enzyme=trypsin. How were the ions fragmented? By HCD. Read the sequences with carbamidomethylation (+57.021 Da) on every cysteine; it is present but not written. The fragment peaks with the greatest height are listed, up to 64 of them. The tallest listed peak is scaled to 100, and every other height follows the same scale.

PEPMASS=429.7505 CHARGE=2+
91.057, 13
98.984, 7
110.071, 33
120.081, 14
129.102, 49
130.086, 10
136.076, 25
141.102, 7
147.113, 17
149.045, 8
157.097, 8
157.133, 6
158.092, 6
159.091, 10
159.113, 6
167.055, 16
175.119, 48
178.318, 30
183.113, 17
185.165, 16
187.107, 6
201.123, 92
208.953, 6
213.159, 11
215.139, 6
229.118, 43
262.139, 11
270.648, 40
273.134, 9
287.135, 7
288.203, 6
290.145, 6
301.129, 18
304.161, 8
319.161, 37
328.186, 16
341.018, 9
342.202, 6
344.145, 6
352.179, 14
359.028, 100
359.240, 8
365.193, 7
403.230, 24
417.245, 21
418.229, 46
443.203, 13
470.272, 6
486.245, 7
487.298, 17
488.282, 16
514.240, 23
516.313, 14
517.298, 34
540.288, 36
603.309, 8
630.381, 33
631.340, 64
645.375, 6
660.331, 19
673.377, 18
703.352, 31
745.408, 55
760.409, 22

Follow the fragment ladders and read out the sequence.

The precursor at m/z 429.7505 with charge 2+ has a neutral mass of 857.486 Da.

Here is the y series, read from the C-terminus and starting from water plus a proton (19.018):
y1 147.113: +128.095 = K
y2 262.139: +115.026 = D
y3 319.161: +57.022 = G
y4 418.229: +99.068 = V
y5 517.298: +99.069 = V
y6 630.381: +113.083 = L/I
y7 745.408: +115.027 = D
Spacing between the final y ion and MH+: 113.09 = L/I

Start at 1.007 (a proton) and follow the b series from the N-terminus:
b2 229.118: +228.111 = a gap that fits D + L/I, or E + V, or M + P (order open)
b3 342.202: +113.084 = L/I

The match is the peptide IDIVVGDK. Its calculated mass is 857.486 Da. The ladders do not distinguish L from I.

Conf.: 99%
Peak assignments:
m/z 201.123: a2
m/z 745.408: y7
m/z 129.102: y1-H2O
m/z 418.229: y4
m/z 229.118: b2
m/z 319.161: y3
m/z 517.298: y5
m/z 630.381: y6
m/z 147.113: y1
m/z 328.186: internal DIV
m/z 262.139: y2
m/z 130.086: y1-NH3
m/z 342.202: b3
Probable co-eluting peptide: HYAAAIGDALER, charge 3, m/z 429.55; its peaks: y1 175.119, b2 301.129, y2 304.161, y3 417.245, b4 443.203, y4 488.282, b5 514.240, y5 603.309, y6 660.331